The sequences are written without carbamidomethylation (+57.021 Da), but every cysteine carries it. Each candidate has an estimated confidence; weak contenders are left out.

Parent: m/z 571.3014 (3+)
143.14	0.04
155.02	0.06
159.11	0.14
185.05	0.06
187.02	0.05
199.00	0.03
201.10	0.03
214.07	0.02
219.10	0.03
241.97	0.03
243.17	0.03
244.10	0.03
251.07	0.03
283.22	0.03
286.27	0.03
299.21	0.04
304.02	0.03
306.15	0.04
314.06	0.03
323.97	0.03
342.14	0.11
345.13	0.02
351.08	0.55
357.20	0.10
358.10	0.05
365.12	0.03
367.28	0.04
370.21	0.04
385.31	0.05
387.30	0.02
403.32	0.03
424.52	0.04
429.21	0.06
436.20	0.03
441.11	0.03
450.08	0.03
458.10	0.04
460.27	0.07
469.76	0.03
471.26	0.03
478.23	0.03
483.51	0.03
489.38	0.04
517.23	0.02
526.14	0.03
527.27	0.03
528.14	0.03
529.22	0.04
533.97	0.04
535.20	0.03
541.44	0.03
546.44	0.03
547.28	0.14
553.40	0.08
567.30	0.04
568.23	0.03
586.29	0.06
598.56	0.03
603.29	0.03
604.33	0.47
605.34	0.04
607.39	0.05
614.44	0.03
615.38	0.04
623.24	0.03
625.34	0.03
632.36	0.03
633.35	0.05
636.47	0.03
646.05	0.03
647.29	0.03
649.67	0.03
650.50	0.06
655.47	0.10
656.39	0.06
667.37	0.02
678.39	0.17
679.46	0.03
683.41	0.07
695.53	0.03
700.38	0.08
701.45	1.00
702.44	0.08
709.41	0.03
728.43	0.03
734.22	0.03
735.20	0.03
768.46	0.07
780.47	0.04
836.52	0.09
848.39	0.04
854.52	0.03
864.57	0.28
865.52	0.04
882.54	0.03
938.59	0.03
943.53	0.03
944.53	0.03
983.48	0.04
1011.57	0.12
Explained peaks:
159.11  immonium W
185.05  y1
342.14  y7-H2O++
351.08  y7++
403.32  y3
460.27  y4
478.23  b4
547.28  y5
553.40  y10++
586.29  y6-H2O
604.33  y6
605.34  y6 M+1
607.39  b5
655.47  b12++
678.39  b6
679.46  b6 M+1
701.45  y7
702.44  y7 M+1
836.52  a7
848.39  y8
864.57  b7
865.52  b7 M+1
1011.57  b8
Proposed sequence: K(+8)LDLEAWFPGSGAFR(+10)
Probability correct: 0.99
Other possibilities: -
Mods: a heavy SILAC label on K1 and a heavy SILAC label on R15 | Formula: C68[13C]12H116N14[15N]6O21 | Precursor mass error: -1.5 ppm | Cleavages seen: 10 of 14 | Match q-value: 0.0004 | Source protein: Serine--tRNA ligase, cytoplasmic (SARS1, P49591) | Protein positions: 376-390 | Taxon: Homo sapiens | Stretches of unproven order: K1-L4, A13-F14

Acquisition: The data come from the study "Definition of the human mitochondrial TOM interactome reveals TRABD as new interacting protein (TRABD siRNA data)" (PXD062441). Sample source (organism): Homo sapiens. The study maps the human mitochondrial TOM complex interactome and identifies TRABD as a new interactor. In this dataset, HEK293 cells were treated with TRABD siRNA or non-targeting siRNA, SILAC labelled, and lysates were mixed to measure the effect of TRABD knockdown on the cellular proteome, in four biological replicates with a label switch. The peptides come from proteins digested with trypsin. The instrument in this experiment was Orbitrap Ascend; ions were fragmented by HCD. MS2 resolution: low (0.5 m/z tolerance).